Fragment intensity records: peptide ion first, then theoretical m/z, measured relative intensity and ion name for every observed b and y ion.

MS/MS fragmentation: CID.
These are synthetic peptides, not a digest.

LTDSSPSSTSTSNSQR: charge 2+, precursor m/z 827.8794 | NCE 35
(303.178 7) (y2)
(330.166 14) (b3)
(390.210 35) (y3)
(417.198 21) (b4)
(484.226 1) (y9++)
(504.230 127) (b5)
(504.252 127) (y4)
(576.268 223) (y11++)
(591.284 94) (y5)
(601.283 13) (b6)
(619.784 58) (y12++)
(663.300 34) (y13++)
(688.315 21) (b7)
(692.332 83) (y6)
(720.813 66) (y14++)
(771.337 34) (y15++)
(775.347 27) (b8)
(779.364 198) (y7)
(876.395 37) (b9)
(880.412 136) (y8)
(963.427 19) (b10)
(967.444 99) (y9)
(1054.476 57) (y10)
(1064.474 25) (b11)
(1151.506 1000) (b12)
(1151.529 1000) (y11)
(1238.561 98) (y12)
(1265.549 16) (b13)
(1325.593 36) (y13)
(1352.581 7) (b14)
(1440.620 22) (y14)
(1480.640 15) (b15)
(1541.667 1) (y15)

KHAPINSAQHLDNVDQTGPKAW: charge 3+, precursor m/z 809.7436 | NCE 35
(251.145 1) (y4++)
(266.161 22) (b2)
(274.171 1) (b5++)
(276.134 9) (y2)
(330.179 1) (y6++)
(331.193 1) (b6++)
(337.198 46) (b3)
(394.208 1) (y7++)
(404.229 5) (y3)
(410.227 3) (b8++)
(434.251 2) (b4)
(451.722 1) (y8++)
(474.257 7) (b9++)
(501.256 34) (y9++)
(501.282 34) (y4)
(542.786 32) (b10++)
(547.335 8) (b5)
(558.278 49) (y10++)
(558.303 49) (y5)
(599.328 58) (b11++)
(615.791 2) (y11++)
(656.841 107) (b12++)
(659.351 44) (y6)
(661.378 8) (b6)
(672.333 3) (y12++)
(713.863 40) (b13++)
(740.863 50) (y13++)
(748.410 39) (b7)
(763.397 124) (b14++)
(787.410 67) (y7)
(819.447 34) (b8)
(820.911 107) (b15++)
(840.410 13) (y15++)
(883.926 21) (y16++)
(884.940 87) (b16++)
(902.437 93) (y8)
(935.464 135) (b17++)
(940.948 35) (y17++)
(947.506 51) (b9)
(963.974 153) (b18++)
(997.490 6) (y18++)
(1001.505 26) (y9)
(1012.501 30) (b19++)
(1046.016 1000) (y19++)
(1076.548 58) (b20++)
(1081.535 672) (y20++)
(1084.565 17) (b10)
(1112.067 10) (b21++)
(1115.548 98) (y10)
(1150.064 60) (y21++)
(1197.649 3) (b11)
(1230.575 115) (y11)
(1312.676 3) (b12)
(1343.659 49) (y12)
(1426.719 1) (b13)
(1480.718 17) (y13)
(1525.787 1) (b14)
(1608.776 3) (y14)
(1640.814 2) (b15)
(1679.814 1) (y15)
(1766.846 1) (y16)
(1768.873 1) (b16)
(1869.920 1) (b17)
(1880.889 1) (y17)
(1926.942 1) (b18)

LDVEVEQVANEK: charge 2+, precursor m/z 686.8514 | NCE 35
(229.118 78) (b2)
(276.155 108) (y2)
(328.187 105) (b3)
(390.198 913) (y3)
(409.206 2) (y7++)
(457.229 215) (b4)
(458.740 8) (y8++)
(461.235 545) (y4)
(523.262 10) (y9++)
(556.298 359) (b5)
(560.304 303) (y5)
(572.796 259) (y10++)
(630.309 20) (y11++)
(813.399 219) (b7)
(817.405 803) (y7)
(912.467 490) (b8)
(916.473 463) (y8)
(983.504 1000) (b9)
(1045.516 306) (y9)
(1097.547 176) (b10)
(1144.584 115) (y10)
(1226.590 124) (b11)
(1259.611 15) (y11)

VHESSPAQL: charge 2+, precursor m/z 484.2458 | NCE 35
(227.108 1) (b4++)
(237.135 9) (b2)
(260.160 51) (y2)
(331.198 9) (y3)
(354.669 73) (b7++)
(366.177 9) (b3)
(418.698 1000) (b8++)
(428.250 144) (y4)
(434.712 10) (y8++)
(453.209 67) (b4)
(515.282 11) (y5)
(540.241 149) (b5)
(602.314 8) (y6)
(637.294 13) (b6)
(708.331 138) (b7)
(731.357 7) (y7)
(836.390 108) (b8)

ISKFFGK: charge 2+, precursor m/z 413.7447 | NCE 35
(147.113 34) (y1)
(201.123 180) (b2)
(204.134 57) (y2)
(238.647 1) (b4++)
(312.181 4) (b5++)
(313.687 276) (y5++)
(329.218 38) (b3)
(340.692 3) (b6++)
(351.203 106) (y3)
(357.203 476) (y6++)
(476.287 62) (b4)
(498.271 478) (y4)
(623.355 51) (b5)
(626.366 751) (y5)
(680.377 81) (b6)
(713.398 1000) (y6)